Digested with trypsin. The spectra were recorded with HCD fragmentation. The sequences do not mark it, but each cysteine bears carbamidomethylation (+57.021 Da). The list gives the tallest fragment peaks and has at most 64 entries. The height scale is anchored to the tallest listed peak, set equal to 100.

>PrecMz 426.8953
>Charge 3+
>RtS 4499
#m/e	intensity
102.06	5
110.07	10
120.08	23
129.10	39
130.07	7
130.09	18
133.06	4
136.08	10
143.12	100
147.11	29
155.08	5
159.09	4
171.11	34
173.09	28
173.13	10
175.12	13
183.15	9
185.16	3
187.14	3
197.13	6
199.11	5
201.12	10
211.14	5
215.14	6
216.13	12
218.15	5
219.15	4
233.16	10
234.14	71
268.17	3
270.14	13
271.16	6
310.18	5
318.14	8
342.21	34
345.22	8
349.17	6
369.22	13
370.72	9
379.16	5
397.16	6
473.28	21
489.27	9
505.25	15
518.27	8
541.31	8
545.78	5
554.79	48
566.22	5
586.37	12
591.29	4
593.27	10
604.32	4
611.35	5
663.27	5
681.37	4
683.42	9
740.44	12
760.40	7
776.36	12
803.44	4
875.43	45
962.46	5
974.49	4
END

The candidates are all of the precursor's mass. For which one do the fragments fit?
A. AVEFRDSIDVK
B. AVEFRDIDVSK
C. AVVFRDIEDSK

The answer is C.

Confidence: 99%
Interpreted peaks: 143.12 a2, 234.14 y2, 554.79 y9++, 129.10 y1-H2O, 171.11 b2, 147.11 y1, 120.08 imm(F), 130.09 y1-NH3, 505.25 y8++, 216.13 y2-H2O, 518.27 int. VFRD, 349.17 y3, 545.78 y9-H2O++, 102.06 imm(E), 604.32 y10++, 591.29 y5